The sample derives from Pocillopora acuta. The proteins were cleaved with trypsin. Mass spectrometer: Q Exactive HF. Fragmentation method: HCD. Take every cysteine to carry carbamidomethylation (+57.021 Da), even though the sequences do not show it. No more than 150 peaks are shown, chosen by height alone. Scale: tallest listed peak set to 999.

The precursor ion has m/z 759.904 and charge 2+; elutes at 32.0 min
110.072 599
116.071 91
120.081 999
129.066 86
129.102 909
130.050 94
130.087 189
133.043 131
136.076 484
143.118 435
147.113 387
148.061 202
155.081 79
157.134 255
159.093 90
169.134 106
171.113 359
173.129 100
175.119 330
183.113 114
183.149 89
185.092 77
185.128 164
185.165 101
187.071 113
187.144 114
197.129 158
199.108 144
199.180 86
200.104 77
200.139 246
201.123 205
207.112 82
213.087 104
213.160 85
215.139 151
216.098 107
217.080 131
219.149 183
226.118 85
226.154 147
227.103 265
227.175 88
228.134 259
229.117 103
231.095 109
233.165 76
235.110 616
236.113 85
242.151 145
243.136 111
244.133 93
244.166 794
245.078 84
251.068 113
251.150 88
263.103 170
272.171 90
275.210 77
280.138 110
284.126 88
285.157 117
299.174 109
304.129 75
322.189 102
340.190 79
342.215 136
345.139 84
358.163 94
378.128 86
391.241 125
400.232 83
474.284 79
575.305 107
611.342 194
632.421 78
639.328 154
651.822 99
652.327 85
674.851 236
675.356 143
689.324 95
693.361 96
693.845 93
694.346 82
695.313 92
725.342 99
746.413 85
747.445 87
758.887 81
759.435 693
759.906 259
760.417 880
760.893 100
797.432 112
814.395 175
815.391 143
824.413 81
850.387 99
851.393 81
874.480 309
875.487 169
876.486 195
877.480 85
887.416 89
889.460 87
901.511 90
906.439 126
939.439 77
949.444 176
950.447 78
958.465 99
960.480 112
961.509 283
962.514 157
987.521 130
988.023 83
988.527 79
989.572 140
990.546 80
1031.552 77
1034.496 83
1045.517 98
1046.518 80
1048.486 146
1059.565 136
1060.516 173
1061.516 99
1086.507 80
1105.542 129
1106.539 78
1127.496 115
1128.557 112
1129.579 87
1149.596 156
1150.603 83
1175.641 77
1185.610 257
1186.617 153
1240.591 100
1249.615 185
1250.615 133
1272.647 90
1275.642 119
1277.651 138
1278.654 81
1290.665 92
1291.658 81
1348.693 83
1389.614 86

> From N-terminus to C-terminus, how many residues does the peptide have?
14 residues long.

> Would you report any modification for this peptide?
None.

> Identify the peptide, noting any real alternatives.
GIAGACIEDKLFPK
Confidence in the match: high
Alternatives: none found

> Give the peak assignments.
mz,ion
120.081,Imm-F
129.102,y1-H2O
244.166,y2
143.118,a2
147.113,y1
171.113,b2
759.906,parent++
674.851,y12++
876.486,y7
130.087,y1-NH3
1149.596,y9
639.328,y11++
226.154,y2-H2O
242.151,b3
675.356,y12++ M+1
989.572,y8
1277.651,y11
133.043,Imm-C(cam)
391.241,y3
1275.642,b12
1128.557,b11
299.174,b4
575.305,y9++
358.163,internal IED
747.445,y6
1348.693,y12
1150.603,y9 M+1
1278.654,y11 M+1
632.421,y5
200.104,internal AGA